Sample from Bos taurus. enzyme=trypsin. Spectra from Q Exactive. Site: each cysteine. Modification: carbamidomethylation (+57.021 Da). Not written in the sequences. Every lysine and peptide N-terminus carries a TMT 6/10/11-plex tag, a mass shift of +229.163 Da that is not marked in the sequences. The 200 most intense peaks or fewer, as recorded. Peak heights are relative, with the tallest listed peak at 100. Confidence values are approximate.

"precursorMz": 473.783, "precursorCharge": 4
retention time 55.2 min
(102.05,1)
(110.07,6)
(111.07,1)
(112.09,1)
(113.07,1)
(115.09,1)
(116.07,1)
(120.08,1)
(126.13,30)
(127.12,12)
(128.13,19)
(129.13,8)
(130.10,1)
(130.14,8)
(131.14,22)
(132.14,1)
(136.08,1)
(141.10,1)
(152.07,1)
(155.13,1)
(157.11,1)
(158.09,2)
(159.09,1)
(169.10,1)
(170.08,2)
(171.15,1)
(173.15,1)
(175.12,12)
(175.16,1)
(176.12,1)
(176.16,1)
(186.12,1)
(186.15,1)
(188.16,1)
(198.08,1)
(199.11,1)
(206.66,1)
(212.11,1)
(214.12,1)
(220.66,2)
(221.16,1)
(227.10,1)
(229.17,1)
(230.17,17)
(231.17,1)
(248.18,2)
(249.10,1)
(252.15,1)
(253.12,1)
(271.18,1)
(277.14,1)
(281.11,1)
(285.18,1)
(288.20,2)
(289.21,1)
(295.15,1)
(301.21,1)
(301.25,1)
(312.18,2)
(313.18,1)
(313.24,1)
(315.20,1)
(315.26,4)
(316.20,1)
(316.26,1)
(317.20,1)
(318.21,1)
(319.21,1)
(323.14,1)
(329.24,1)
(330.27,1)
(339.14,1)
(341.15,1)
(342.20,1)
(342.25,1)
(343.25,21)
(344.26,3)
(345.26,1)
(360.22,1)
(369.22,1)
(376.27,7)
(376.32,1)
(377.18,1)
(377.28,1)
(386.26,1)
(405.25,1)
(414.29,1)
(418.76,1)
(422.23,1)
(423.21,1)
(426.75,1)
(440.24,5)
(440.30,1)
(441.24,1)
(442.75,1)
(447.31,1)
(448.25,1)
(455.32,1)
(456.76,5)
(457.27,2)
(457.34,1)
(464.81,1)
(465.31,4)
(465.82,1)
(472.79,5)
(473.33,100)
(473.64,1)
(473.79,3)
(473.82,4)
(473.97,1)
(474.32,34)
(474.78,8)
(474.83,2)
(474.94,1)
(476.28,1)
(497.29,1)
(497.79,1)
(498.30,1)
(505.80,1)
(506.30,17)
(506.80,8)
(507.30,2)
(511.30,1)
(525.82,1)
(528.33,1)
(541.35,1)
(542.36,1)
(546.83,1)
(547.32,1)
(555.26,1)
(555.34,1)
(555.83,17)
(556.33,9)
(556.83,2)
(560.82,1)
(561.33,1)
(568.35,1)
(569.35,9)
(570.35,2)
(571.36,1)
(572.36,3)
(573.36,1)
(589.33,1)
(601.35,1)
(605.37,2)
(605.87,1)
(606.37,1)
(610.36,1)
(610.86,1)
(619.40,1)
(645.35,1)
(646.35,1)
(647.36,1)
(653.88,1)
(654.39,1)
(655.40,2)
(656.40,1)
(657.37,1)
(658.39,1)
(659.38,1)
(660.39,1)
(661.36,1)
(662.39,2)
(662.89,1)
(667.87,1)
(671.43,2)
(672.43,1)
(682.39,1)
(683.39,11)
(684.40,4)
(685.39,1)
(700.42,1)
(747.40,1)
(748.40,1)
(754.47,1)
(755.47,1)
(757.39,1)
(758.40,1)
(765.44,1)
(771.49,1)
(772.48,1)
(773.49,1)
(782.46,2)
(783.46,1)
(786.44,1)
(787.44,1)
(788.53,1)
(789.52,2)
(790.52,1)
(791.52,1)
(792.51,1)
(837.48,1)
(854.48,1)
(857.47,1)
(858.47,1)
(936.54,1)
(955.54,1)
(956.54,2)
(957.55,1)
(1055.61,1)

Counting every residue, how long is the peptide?
It contains 12 residues.

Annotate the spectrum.
E immonium at 102.05 | H immonium at 110.07 | H immonium 13C at 111.07 | R-NH3 immonium at 112.09 | tag reporter at 126.13 | tag reporter at 127.12 | tag reporter at 128.13 | tag reporter at 129.13 | tag reporter at 130.14 | tag reporter at 131.14 | tag reporter 13C at 132.14 | y1-H2O at 157.11 | y1-NH3 at 158.09 | y1 at 175.12 | y1 13C at 176.12 | internal NV-CO at 186.12 | internal PE-CO at 199.11 | y3-NH3(2+) at 212.11 | internal NV at 214.12 | internal PE at 227.10 | tag ion at 230.17 | tag ion 13C at 231.17 | y2-NH3 at 295.15 | y2 at 312.18 | y2 13C at 313.18 | a1 at 315.26 | a1 13C at 316.26 | internal PEN-H2O at 323.14 | internal PEN at 341.15 | b1 at 343.25 | b1 13C at 344.26 | b1 13C2 at 345.26 | y3-H2O at 422.23 | y3-NH3 at 423.21 | y3 at 440.24 | b2 at 440.30 | y3 13C at 441.24 | y5-NH3(2+) at 448.25 | y5(2+) at 456.76 | y5(2+) 13C at 457.27 | internal VK at 457.34 | y6-H2O(2+) at 497.29 | y6-NH3(2+) at 497.79 | y6(2+) at 506.30 | y6(2+) 13C at 506.80 | y6(2+) 13C2 at 507.30 | a3 at 541.35 | a3 13C at 542.36 | y7-H2O(2+) at 546.83 | y7-NH3(2+) at 547.32 | y4 at 555.26 | y7(2+) at 555.83 | y7(2+) 13C at 556.33 | y7(2+) 13C2 at 556.83 | b3 at 569.35 | b3 13C at 570.35 | b3 13C2 at 571.36 | internal VKD at 572.36 | internal VKD 13C at 573.36 | internal KDQ at 601.35 | y8(2+) at 605.37 | y8(2+) 13C at 605.87 | y8(2+) 13C2 at 606.37 | y9-NH3(2+) at 653.88 | y9-NH3(2+) 13C at 654.39 | a4 at 655.40 | a4 13C at 656.40 | y9(2+) at 662.39 | y9(2+) 13C at 662.89 | internal VVKD at 671.43 | internal VVKD 13C at 672.43 | b4 at 683.39 | b4 13C at 684.40 | b4 13C2 at 685.39 | a5 at 754.47 | a5 13C at 755.47 | b5-NH3 at 765.44 | b5 at 782.46 | b5 13C at 783.46

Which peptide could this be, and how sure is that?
{"LPENVVVKDQHR": "99%"}

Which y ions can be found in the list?
y1, y2, y3, y4, y5, y6, y7, y8 and y9.